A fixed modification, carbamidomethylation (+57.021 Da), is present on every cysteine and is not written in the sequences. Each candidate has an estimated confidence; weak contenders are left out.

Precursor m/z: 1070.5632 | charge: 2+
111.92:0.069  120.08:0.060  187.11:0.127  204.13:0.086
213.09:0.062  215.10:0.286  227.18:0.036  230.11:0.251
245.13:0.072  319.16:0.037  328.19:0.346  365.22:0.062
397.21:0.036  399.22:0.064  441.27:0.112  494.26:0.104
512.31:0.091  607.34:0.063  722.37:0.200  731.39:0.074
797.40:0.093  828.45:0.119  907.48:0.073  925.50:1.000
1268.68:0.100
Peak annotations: 925.50 = y9, 328.19 = b3, 215.10 = b2, 230.11 = internal ATG, 187.11 = a2, 828.45 = y8, 441.27 = b4, 494.26 = internal PPGIE, 1268.68 = y12, 512.31 = b5, 204.13 = y2, 731.39 = y7, 907.48 = y9-H2O, 245.13 = internal PF, 607.34 = internal PPGIEI, 365.22 = internal PPGI, 213.09 = internal DP, 120.08 = immonium F, 319.16 = y3, 397.21 = internal PGIE, 227.18 = internal IL
Best candidate: DVILATGSDPFVPPGIEIDGK 99%
Modifications: none; Molecular formula: C97H154N22O32; Calculated monoisotopic mass: 2139.1100 Da; Precursor error: +0.9 ppm; Explained intensity: 88%

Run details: This one is from Synechococcus elongatus PCC 7942 = FACHB-805. Sample conditions: strain: PCC 7942; material: isolated thylakoid membranes; genotype: wild type; medium: BG11; treatment: growth light (40 µmol photons m-2 s-1); time: 14 days. enzyme=trypsin. Data acquired on Q Exactive.